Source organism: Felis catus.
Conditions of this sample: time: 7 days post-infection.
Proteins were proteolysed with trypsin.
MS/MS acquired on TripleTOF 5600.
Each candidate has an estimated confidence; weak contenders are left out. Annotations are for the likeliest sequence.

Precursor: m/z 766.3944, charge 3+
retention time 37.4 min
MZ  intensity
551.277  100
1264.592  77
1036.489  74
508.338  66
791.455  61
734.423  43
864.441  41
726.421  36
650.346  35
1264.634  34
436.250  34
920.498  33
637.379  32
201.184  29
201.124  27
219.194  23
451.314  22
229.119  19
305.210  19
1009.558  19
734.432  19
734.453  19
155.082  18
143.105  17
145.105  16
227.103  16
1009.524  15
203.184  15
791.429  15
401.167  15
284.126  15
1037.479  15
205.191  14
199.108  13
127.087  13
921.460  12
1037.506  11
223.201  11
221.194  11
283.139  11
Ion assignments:
  451.314 y1+
  508.338 y2+
  637.379 y3+
  734.432 y4+
  791.455 y5+
  920.498 y6+
  436.250 b1+
  551.277 b2+
  650.346 b3+
  864.441 b5+
  921.460 b6+
  1036.489 b7+
  1264.592 b9+
  127.087 internal GP-CO
  155.082 internal GP
  199.108 internal PE-CO
  201.124 internal DI-CO
  227.103 internal PE
  229.119 internal DI
  401.167 internal GDID
  305.210 intact tag
Best hit: [iTRAQ8plex]-MDVDVGDIDIEGPEGK[iTRAQ8plex], almost certain
Precursor mass error: -4.5 ppm
From protein: AHNAK nucleoprotein (AHNAK, A0ABI8ARF9)
Location: 1541-1556
Organism: Felis catus
Neutral mass: 2296.161 Da